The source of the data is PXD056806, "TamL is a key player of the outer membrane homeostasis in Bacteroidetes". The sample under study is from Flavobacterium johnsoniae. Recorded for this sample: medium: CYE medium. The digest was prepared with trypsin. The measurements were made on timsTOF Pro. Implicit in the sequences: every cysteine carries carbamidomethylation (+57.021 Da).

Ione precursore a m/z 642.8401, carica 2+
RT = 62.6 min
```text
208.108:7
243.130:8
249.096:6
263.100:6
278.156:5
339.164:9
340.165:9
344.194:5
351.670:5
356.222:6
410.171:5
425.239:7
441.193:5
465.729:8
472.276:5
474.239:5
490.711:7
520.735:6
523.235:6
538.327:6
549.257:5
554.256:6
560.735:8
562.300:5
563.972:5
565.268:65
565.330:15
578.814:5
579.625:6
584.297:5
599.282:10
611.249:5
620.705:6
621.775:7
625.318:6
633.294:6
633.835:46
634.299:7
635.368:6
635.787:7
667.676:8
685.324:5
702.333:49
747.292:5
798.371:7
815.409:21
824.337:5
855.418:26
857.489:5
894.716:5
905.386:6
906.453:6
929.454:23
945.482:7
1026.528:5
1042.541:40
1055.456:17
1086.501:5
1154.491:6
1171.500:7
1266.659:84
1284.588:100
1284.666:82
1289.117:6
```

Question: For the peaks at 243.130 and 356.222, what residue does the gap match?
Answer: The difference is 113.092, which corresponds to leucine or isoleucine (L/I), residue mass 113.084.

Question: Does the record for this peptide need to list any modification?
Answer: No modification to report.

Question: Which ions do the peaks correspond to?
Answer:
ion	m/z
y5	565.268
y6	702.333
y6++	351.670
y7	815.409
y8	929.454
y9	1042.541
b2	243.130
b3	356.222
b8	906.453
y7-NH3	798.371
b5-H2O	565.330
b9-H2O	945.482
parent-H2O++	633.835
parent	1284.666

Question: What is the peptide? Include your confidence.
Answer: EILNIHGEGFR
Confidence: 0.99
Alternatives: none

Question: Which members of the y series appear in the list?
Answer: y5, y6, y7, y8 and y9.